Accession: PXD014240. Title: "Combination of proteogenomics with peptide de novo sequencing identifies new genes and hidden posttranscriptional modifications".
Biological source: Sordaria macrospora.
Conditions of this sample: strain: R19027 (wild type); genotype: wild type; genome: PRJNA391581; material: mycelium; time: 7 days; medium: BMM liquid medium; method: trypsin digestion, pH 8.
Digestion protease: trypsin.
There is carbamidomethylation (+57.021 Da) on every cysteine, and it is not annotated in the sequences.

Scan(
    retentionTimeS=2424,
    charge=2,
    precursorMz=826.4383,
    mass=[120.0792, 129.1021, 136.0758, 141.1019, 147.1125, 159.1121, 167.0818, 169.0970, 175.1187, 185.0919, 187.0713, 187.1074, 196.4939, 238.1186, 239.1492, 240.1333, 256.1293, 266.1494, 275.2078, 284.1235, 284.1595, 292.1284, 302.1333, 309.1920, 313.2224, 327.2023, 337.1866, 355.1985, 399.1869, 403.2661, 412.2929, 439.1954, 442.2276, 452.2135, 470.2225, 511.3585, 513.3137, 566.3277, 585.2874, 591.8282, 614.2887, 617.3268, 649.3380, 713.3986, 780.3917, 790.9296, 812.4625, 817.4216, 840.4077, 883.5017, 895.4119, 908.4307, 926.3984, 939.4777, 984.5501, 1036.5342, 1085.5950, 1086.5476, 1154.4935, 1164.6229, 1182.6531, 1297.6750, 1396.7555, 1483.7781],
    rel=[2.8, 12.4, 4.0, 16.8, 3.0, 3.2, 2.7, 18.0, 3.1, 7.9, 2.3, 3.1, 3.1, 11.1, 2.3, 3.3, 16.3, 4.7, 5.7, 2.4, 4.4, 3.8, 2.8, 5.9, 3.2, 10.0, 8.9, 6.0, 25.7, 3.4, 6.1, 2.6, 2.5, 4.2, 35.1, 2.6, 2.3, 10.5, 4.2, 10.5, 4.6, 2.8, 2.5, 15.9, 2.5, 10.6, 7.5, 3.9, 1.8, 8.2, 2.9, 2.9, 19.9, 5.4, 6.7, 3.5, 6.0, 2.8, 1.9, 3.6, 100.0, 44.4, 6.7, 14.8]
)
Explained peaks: 147.1125 = y1+; 275.2078 = y2+; 403.2661 = y3+; 566.3277 = y4+; 713.3986 = y5+; 812.4625 = y6+; 883.5017 = y7+; 984.5501 = y8+; 1085.5950 = y9+; 1182.6531 = y10+; 591.8282 = y10++; 1297.6750 = y11+; 649.3380 = y11++; 1396.7555 = y12+; 1483.7781 = y13+; 169.0970 = b2+; 256.1293 = b3+; 355.1985 = b4+; 470.2225 = b5+; 840.4077 = b9+; 939.4777 = b10+; 1086.5476 = b11+; 129.1021 = y1-H2O+; 238.1186 = b3-H2O+; 337.1866 = b4-H2O+; 452.2135 = b5-H2O+; 141.1019 = a2+; 327.2023 = a4+; 442.2276 = a5+; 159.1121 = int. SV-CO; 167.0818 = int. PS-H2O; 185.0919 = int. PS; 187.1074 = int. SV; 266.1494 = int. PSV-H2O; 284.1235 = int. SVD-H2O; 284.1595 = int. PSV; 292.1284 = int. YQ; 302.1333 = int. SVD; 399.1869 = int. PSVD; 439.1954 = int. FYQ; 617.3268 = int. PTTAVF; 120.0792 = Imm-F; 136.0758 = Imm-Y
Shortlist:
1) APSVDPTTAVFYQKK - 0.99
Share of listed intensity explained: 83%; Bonds covered: 13 of 14; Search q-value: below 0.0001; Organism: Sordaria macrospora; Observed mass: 1650.862 Da; Stretches of unproven order: A1-P2